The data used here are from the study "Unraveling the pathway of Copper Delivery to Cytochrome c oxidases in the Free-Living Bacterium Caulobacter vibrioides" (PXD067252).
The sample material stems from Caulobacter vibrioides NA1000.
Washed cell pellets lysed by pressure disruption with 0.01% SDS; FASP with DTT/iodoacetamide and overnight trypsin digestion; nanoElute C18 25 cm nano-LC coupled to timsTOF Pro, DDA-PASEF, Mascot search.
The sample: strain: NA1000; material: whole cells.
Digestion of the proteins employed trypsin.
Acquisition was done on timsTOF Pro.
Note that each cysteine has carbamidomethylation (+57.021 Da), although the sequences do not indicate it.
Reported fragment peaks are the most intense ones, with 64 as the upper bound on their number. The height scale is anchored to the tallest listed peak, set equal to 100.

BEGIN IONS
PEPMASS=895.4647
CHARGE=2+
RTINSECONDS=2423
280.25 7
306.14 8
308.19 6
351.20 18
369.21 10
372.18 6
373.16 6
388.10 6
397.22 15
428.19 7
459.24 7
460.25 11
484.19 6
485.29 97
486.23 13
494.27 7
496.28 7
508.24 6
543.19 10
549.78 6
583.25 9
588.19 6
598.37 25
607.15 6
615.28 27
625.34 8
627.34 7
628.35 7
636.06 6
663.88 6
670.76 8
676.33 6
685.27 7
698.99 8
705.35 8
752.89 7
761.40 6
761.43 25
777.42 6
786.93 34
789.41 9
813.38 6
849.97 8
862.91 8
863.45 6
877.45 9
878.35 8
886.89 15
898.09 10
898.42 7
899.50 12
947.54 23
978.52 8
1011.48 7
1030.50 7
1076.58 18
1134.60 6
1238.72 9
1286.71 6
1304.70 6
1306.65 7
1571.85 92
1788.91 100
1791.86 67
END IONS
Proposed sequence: M(+15.99)APGIEVESVYIPGVGR (prob. 99%)
Molecular formula: C79H128N20O25S
Precursor mass error: +3.8 ppm
Backbone bonds with an ion: 9 of 16
Residues whose order the peaks leave open: M1-A2, P3-G4, S9-V10, P13-R17
Fragment annotation: y5 485.29; y6 598.37; y7 761.43; y9 947.54; y10 1076.58; y12 1304.70; y15 1571.85; b4 373.16; b5 486.23; b6 615.28; y12-H2O 1286.71; y15-H2O++ 777.42; b10-H2O 1011.48; PGIEV internal 496.28